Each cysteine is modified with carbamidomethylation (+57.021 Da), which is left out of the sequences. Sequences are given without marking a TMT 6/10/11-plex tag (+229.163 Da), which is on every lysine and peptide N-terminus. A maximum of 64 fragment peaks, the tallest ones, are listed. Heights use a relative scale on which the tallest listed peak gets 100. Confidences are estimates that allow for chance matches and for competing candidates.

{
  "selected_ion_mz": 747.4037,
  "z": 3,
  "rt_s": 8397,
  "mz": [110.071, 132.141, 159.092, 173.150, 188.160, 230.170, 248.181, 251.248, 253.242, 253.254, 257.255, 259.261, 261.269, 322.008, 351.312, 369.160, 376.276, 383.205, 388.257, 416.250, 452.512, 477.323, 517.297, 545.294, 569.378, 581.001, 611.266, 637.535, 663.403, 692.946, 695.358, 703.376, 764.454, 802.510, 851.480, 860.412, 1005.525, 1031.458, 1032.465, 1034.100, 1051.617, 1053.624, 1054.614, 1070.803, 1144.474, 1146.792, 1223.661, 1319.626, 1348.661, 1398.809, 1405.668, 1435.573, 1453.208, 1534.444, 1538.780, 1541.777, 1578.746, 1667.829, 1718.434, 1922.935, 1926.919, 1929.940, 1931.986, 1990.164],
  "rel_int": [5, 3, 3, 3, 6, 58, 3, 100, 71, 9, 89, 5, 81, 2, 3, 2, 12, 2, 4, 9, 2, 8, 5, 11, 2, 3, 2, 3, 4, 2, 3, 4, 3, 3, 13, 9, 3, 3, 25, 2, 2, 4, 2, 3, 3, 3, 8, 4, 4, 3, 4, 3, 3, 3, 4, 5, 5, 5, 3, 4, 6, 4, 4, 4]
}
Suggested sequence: WEWEGDKSTWTK, probability 99%
Mods: only the fixed ones
Theoretical neutral mass: 2239.1882 Da
Bond coverage: 9 of 11
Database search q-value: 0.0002
Organism: Mytilus galloprovincialis
Precursor neutral mass: 2239.189 Da
Order taken from the database: W3-E4, G5-D6
Fragment matches: 159.092 = imm(W) | 230.170 = intact tag | 376.276 = y1 | 388.257 = a1 | 416.250 = b1 | 477.323 = y2 | 517.297 = a2 | 545.294 = b2 | 663.403 = y3 | 695.358 = b7²⁺ | 703.376 = a3 | 764.454 = y4 | 851.480 = y5 | 860.412 = b4 | 1032.465 = b6

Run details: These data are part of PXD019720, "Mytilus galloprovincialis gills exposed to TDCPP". Source organism: Mytilus galloprovincialis. Conditions of this sample: run type: fraction series; material: gills; mixed conditions: control, solvent control (acetone) and TDCPP 10 µg/L at 7 and 28 days; extract: high pH reversed-phase peptide fraction; fraction: fraction 6. Proteolytic enzyme: trypsin. Run on LTQ Orbitrap Elite.